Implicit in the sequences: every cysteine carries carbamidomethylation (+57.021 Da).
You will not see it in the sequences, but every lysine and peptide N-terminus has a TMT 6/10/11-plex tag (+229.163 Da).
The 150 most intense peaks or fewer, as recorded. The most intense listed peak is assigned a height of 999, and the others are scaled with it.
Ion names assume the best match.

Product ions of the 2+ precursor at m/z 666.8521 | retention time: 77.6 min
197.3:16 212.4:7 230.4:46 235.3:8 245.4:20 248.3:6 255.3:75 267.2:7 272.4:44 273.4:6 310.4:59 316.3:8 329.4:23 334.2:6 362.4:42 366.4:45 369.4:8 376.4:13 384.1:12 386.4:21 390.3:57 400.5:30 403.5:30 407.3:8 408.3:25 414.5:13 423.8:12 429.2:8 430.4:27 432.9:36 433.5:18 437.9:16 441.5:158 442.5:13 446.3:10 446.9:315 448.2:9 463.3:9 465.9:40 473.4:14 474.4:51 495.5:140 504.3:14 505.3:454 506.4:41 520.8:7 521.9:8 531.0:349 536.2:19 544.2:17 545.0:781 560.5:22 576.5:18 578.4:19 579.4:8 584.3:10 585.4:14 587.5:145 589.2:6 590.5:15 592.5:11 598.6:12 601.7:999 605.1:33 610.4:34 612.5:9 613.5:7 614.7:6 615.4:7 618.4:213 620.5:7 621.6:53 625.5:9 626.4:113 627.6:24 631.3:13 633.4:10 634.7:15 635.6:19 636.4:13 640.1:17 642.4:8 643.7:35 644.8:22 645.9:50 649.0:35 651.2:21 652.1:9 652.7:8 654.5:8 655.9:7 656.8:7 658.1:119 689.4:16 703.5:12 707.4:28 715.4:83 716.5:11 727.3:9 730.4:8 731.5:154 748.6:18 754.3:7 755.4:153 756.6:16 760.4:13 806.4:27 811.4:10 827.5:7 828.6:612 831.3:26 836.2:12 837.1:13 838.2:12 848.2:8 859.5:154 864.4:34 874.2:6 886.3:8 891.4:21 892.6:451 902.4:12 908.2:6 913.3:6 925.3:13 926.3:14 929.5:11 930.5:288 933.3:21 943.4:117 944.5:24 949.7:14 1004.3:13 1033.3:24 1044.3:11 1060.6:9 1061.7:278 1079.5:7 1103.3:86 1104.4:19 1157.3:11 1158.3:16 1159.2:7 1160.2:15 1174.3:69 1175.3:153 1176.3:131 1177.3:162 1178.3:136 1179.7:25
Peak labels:
y2: 272.4
y4: 474.4
y6: 715.4
y7: 828.6
b1: 390.3
b2: 505.3
b3: 618.4
b4: 731.5
b5: 859.5
b6: 930.5
b7: 1061.7
y2-NH3: 255.3
a1: 362.4
prec-H2O++: 658.1
b2 isotope: 506.4
y6 isotope: 716.5
Shortlist:
* CDLLQAMPR 0.99
Formula: C53[13C]4H98N15[15N]O16S2
Theoretical neutral mass: 1331.6893 Da
Precursor mass error: +0.3 ppm
Bond coverage: 7 of 8
Species: Homo sapiens
Precursor neutral mass: 1331.690 Da
Order not shown by the fragments: P8-R9

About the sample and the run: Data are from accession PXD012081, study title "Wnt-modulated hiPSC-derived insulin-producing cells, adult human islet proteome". Species sampled: Homo sapiens. Recorded for this sample: run type: fraction series; material: hiPSC-derived pancreatic endocrine cells and adult pancreatic islets (mixed in TMT pool); extract: basic pH reversed-phase peptide fraction. Proteins were digested with trypsin. Spectra from Orbitrap Fusion, fragmentation method CID. Fragments were measured at unit resolution, so match them within 0.5 m/z.